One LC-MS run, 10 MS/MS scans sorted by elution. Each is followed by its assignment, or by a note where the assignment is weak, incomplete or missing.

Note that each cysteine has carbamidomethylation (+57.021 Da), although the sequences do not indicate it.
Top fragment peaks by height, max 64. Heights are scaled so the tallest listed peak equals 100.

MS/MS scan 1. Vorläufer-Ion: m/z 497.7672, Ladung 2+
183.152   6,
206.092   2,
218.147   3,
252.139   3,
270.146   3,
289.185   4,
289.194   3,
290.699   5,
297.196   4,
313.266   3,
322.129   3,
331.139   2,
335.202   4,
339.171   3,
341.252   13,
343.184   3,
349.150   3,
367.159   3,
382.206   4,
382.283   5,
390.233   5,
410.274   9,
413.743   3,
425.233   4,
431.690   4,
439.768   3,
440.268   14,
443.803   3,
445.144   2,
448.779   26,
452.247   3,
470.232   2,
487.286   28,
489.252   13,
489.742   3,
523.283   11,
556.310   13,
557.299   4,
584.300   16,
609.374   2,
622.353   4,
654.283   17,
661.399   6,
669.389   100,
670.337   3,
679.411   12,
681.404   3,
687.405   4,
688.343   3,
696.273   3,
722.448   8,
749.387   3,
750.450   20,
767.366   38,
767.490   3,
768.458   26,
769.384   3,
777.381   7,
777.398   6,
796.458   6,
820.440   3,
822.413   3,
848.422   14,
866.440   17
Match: KVLS(ph)PTAAK
P(correct): 99%
Molecular formula: C41H76N11O15P
Precursor mass error: -6.2 ppm
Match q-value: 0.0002
From protein: Serine/threonine-protein phosphatase 1 regulatory subunit 10 (PPP1R10, Q96QC0)
Taxon: Homo sapiens
Peak identities:
218.147 y(2)
270.146 internal PTA
289.185 y(3)
335.202 y(7)-H3PO4(2+)
341.252 b(3)
390.233 y(4)
410.274 b(4)-H3PO4
448.779 parent-H3PO4(2+)
487.286 y(5)
489.252 parent-NH3(2+)
556.310 y(6)-H3PO4
654.283 y(6)
669.389 y(7)-H3PO4
679.411 b(7)-H3PO4
688.343 b(6)-H2O
749.387 a(7)
750.450 b(8)-H3PO4
767.366 y(7)
768.458 y(8)-H3PO4
777.381 b(7)
848.422 b(8)
866.440 y(8)

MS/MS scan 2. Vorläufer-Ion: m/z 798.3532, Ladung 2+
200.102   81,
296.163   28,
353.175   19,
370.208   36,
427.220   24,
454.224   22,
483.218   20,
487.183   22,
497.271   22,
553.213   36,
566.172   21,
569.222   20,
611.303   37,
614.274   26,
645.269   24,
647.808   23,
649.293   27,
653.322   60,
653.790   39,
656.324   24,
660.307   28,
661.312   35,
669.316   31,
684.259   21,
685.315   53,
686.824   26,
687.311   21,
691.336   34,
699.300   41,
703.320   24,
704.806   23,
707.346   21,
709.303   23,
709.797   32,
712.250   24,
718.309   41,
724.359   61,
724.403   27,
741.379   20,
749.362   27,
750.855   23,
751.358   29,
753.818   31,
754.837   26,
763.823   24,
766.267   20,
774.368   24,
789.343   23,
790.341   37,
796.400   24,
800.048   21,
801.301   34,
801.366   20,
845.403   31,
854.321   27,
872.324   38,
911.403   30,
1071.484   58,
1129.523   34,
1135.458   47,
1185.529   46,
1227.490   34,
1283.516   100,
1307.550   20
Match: AQLGGPEAAKS(ph)DETAA
P(correct): 75%
Runners-up: AQLGGPEAAKSDET(ph)AA (prob. 25%)
From protein: Heat shock protein beta-1 (HSPB1, P04792)
Taxon: Homo sapiens
Peak identities, taking the likeliest candidate:
200.102 b(2)
296.163 b(3)-NH3
370.208 b(4)
497.271 internal PEAAK
653.322 b(7)
669.316 b(14)-H3PO4(2+)
703.320 y(7)-H3PO4
709.303 b(14)-H2O(2+)
709.797 b(14)-NH3(2+)
718.309 b(14)(2+)
724.359 b(8)
749.362 parent-H3PO4(2+)
753.818 b(15)(2+)
774.368 y(8)-H3PO4
789.343 parent-H2O(2+)
801.301 y(7)
845.403 y(9)-H3PO4
854.321 y(8)-H2O
1071.484 y(11)-H3PO4
1185.529 y(13)-H3PO4
1283.516 y(13)

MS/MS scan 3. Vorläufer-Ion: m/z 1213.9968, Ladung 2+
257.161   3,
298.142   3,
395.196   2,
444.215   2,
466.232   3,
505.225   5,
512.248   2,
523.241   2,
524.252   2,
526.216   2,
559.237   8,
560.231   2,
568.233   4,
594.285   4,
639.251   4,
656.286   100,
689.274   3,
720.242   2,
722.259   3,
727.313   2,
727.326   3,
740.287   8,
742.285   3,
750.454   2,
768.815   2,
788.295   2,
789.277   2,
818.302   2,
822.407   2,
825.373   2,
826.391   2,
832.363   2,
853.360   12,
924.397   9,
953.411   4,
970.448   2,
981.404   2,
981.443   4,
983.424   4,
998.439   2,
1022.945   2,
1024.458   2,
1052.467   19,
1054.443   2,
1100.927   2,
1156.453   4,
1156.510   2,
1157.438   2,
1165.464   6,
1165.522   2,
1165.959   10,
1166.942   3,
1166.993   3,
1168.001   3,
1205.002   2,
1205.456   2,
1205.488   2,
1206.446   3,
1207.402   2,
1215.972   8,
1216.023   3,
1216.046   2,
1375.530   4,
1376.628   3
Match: SHVEDGDIAGAPASS(ph)PEAPPAEQD
P(correct): 70%
Runners-up: SHVEDGDIAGAPAS(ph)SPEAPPAEQD (prob. 20%)
From protein: Ribosome-binding protein 1 (RRBP1, Q9P2E9)
Taxon: Homo sapiens
Peak identities, taking the likeliest candidate:
298.142 internal PEA
559.237 y(5)
568.233 b(5)
639.251 y(6)-NH3
656.286 y(6)
727.326 y(7)
740.287 b(7)
825.373 a(8)
853.360 b(8)
924.397 b(9)
953.411 y(9)
981.443 b(10)
983.424 b(20)(2+)
1052.467 b(11)
1205.002 parent-H2O(2+)
1205.488 parent-NH3(2+)
1375.530 y(13)
1376.628 b(15)-H3PO4

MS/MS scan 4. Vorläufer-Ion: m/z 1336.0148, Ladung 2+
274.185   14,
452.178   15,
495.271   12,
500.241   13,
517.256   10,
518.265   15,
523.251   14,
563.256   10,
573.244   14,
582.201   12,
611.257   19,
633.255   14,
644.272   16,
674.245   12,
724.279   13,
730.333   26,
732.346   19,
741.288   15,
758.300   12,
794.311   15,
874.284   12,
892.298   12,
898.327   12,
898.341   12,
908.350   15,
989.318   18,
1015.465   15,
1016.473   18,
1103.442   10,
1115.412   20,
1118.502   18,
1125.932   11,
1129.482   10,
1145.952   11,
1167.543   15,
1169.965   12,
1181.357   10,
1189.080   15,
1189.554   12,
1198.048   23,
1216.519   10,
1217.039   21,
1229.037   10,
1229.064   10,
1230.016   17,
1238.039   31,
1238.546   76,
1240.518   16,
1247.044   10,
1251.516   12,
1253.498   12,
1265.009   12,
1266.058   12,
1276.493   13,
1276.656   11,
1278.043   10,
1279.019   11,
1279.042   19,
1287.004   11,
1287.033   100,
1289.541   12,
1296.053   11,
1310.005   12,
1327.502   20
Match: S(ph)RSLSNS(ph)NPDISGT(ph)PTSPDDEVR
P(correct): 10%
Runners-up: S(ph)RS(ph)LSNSNPDISGT(ph)PTSPDDEVR (prob. 10%); S(ph)RSLS(ph)NSNPDISGT(ph)PTSPDDEVR (prob. 10%); SRS(ph)LSNS(ph)NPDISGT(ph)PTSPDDEVR (prob. 5%)
Peak identities, taking the likeliest candidate:
274.185 y(2)
500.241 y(4)-H2O
518.265 y(4)
611.257 b(5)
730.333 y(6)
794.311 b(7)-H3PO4
874.284 b(7)-H2O
892.298 b(7)
908.350 b(8)-H3PO4
989.318 b(8)-NH3
1015.465 y(9)
1016.473 y(9) 13C
1253.498 y(11)
1287.033 parent-H3PO4(2+)
1327.502 parent-NH3(2+)

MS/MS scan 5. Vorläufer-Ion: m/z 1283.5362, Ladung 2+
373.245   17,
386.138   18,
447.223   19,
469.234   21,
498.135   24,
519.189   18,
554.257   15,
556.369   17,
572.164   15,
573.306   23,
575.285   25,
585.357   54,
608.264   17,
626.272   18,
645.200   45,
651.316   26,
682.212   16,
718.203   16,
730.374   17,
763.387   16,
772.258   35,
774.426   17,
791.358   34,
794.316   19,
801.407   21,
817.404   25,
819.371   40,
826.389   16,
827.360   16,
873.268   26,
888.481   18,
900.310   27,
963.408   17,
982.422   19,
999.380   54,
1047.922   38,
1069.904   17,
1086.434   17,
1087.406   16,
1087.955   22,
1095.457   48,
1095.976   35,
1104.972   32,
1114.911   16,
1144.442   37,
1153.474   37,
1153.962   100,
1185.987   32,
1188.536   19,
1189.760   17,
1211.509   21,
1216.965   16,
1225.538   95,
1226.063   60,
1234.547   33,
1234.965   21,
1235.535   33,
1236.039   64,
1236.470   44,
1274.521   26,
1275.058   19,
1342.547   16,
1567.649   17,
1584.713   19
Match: FLPDVSASSPEEPHS(ph)DSEGAGSGAR
P(correct): 65%
Runners-up: FLPDVSASS(ph)PEEPHSDSEGAGSGAR (prob. 5%)
Peak identities, taking the likeliest candidate:
447.223 y(5)
575.285 y(7)
730.374 b(7)
791.358 y(9)
817.404 b(8)
1144.442 y(23)-H2O(2+)
1234.547 parent-H3PO4(2+)
1274.521 parent-H2O(2+)

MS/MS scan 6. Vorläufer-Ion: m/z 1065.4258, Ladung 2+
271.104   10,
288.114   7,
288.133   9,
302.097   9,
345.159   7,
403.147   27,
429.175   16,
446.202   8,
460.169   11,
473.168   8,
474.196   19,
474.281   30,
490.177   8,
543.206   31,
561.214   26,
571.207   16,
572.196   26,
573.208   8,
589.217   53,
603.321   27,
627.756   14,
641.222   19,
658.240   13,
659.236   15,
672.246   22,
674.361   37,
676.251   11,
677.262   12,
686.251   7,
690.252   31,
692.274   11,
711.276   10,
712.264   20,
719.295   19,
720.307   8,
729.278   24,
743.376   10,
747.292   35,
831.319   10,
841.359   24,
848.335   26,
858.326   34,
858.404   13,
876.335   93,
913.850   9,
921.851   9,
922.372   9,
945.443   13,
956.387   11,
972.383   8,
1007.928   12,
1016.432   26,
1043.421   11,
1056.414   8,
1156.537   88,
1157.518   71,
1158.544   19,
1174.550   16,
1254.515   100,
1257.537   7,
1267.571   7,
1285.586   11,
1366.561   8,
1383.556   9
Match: WTGEDSAEPNSDS(ph)AEWIR
P(correct): 99%
Molecular formula: C87H125N24O37P
Precursor mass error: -0.2 ppm
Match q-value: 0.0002
From protein: Extracellular superoxide dismutase [Cu-Zn] (SOD3, P08294)
Taxon: Homo sapiens
Peak identities:
288.133 b(2)
302.097 internal GED
345.159 b(3)
403.147 internal TGED
446.202 a(4)
474.196 b(4)
474.281 y(3)
571.207 b(5)-H2O
589.217 b(5)
603.321 y(4)
627.756 y(10)(2+)
658.240 b(6)-H2O
674.361 y(5)
676.251 b(6)
692.274 y(11)(2+)
719.295 y(12)-NH3(2+)
729.278 b(7)-H2O
743.376 y(6)-H3PO4
747.292 b(7)
841.359 y(6)
848.335 a(8)
858.326 b(8)-H2O
858.404 y(7)-H3PO4
876.335 b(8)
921.851 y(16)(2+)
945.443 y(8)-H3PO4
956.387 y(7)
972.383 y(17)(2+)
1016.432 parent-H3PO4(2+)
1043.421 y(8)
1056.414 parent-H2O(2+)
1156.537 y(10)-H3PO4
1254.515 y(10)
1285.586 y(11)-H3PO4
1383.556 y(11)

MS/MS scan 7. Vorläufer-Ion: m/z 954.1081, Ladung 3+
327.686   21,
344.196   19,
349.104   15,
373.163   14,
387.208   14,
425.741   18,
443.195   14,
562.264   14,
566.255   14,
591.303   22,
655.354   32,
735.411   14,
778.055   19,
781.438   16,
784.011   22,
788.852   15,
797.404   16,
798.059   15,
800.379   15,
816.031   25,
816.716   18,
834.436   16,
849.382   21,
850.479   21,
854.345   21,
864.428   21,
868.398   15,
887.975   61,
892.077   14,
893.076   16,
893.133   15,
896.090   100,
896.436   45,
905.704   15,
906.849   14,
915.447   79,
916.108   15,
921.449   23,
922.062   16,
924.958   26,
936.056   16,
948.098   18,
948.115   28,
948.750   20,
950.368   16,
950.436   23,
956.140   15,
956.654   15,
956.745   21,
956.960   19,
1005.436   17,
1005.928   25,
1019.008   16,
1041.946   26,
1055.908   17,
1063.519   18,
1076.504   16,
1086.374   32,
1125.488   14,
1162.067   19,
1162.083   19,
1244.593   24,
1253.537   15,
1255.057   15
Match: no confident match

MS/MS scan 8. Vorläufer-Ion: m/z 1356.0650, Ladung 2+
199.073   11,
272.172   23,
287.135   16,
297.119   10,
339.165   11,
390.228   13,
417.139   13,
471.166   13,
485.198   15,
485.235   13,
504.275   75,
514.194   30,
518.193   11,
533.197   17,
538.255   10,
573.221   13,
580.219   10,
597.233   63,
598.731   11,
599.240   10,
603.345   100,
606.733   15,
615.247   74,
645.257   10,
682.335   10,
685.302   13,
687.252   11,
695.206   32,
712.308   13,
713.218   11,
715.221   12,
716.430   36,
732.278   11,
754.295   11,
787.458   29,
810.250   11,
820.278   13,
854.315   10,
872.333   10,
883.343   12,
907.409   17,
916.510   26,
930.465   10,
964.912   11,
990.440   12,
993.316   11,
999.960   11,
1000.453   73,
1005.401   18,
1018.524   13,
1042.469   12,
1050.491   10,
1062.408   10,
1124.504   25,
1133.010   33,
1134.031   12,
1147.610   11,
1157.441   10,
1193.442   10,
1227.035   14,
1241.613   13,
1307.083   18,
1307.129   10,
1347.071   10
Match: MSES(ph)PTPCSGSSFEETEALVNTAAK isolated at M+1
P(correct): 90%
Molecular formula: C108H173N28O47PS2
From protein: Transforming acidic coiled-coil-containing protein 2 (TACC2, O95359)
Taxon: Homo sapiens
Peak identities:
287.135 internal NTA
390.228 y(4)
417.139 b(4)-H3PO4
504.275 y(5)
514.194 b(5)-H3PO4
603.345 y(6)
615.247 b(6)-H3PO4
695.206 b(6)-H2O
712.308 b(7)-H3PO4
713.218 b(6)
716.430 y(7)
787.458 y(8)
872.333 b(8)-H3PO4
916.510 y(9)
990.440 y(19)-H2O(2+)
1133.010 y(22)-H3PO4(2+)
1347.071 parent-NH3(2+)

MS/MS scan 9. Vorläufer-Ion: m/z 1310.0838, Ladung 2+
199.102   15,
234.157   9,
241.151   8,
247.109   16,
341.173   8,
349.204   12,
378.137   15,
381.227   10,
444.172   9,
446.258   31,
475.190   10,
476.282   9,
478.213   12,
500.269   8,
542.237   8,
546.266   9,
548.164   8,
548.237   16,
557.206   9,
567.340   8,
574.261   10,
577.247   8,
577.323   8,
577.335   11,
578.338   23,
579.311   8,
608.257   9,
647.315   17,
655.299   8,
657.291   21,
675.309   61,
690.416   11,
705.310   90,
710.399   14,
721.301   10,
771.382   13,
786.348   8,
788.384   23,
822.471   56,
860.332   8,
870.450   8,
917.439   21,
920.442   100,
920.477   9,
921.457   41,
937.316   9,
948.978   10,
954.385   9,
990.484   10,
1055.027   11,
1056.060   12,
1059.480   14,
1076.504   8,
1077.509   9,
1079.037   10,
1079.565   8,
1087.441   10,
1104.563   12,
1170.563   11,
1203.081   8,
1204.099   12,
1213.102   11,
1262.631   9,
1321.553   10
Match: TPS(ph)PLVLEGTIEQSS(ph)PPLS(ph)PTTK
P(correct): 50%
Runners-up: T(ph)PSPLVLEGTIEQSS(ph)PPLS(ph)PTTK (prob. 35%)
From protein: Lymphocyte-specific protein 1 (LSP1, P33241)
Taxon: Homo sapiens
Peak identities, taking the likeliest candidate:
349.204 y(3)
378.137 internal S(ph)PL
446.258 y(4)
475.190 internal PS(ph)PL
574.261 internal PS(ph)PLV
577.335 b(6)-H3PO4
647.315 a(6)
657.291 b(6)-H2O
675.309 b(6)
690.416 b(7)-H3PO4
788.384 b(7)
822.471 y(8)-H3PO4
917.439 b(8)
920.442 y(8)
1076.504 y(10)-H3PO4
1077.509 y(10)-H3PO4 13C
1087.441 y(9)
1170.563 b(11)-H2O

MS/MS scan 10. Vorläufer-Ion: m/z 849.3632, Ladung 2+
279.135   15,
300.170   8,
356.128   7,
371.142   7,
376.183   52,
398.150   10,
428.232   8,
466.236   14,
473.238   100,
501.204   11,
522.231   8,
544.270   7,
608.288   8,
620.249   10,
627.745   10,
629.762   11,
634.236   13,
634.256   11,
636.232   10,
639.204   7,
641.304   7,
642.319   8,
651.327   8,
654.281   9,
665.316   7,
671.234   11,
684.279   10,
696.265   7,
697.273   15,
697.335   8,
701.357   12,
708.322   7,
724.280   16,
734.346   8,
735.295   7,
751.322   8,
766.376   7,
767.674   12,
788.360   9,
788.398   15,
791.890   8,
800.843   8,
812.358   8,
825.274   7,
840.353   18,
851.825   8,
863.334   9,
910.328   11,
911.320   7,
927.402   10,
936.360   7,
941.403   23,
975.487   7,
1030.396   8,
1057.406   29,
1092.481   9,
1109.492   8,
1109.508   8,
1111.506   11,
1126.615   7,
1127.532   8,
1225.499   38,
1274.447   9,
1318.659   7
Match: NMTS(ph)PIADFPAPPPY
P(correct): 90%
Runners-up: NMT(ph)SPIADFPAPPPY (prob. 10%)
Molecular formula: C75H109N16O25PS
Precursor mass error: -5.3 ppm
From protein: Synaptopodin-2 (SYNPO2, Q9UMS6)
Taxon: Homo sapiens
Peak identities, taking the likeliest candidate:
279.135 y(2)
376.183 y(3)
473.238 y(4)
544.270 y(5)
697.335 b(7)-H3PO4
724.280 b(6)
788.398 y(7)
812.358 b(8)-H3PO4
840.353 parent-H2O(2+)
910.328 b(8)
1057.406 b(9)
1127.532 b(11)-H3PO4
1225.499 b(11)

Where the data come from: Taxon: Homo sapiens. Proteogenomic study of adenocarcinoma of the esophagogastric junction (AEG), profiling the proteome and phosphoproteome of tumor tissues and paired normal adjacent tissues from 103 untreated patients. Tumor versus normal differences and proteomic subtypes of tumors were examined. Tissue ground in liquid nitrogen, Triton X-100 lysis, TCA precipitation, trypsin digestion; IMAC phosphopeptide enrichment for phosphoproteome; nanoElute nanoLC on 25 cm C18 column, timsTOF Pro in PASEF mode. Proteolysis was carried out with trypsin.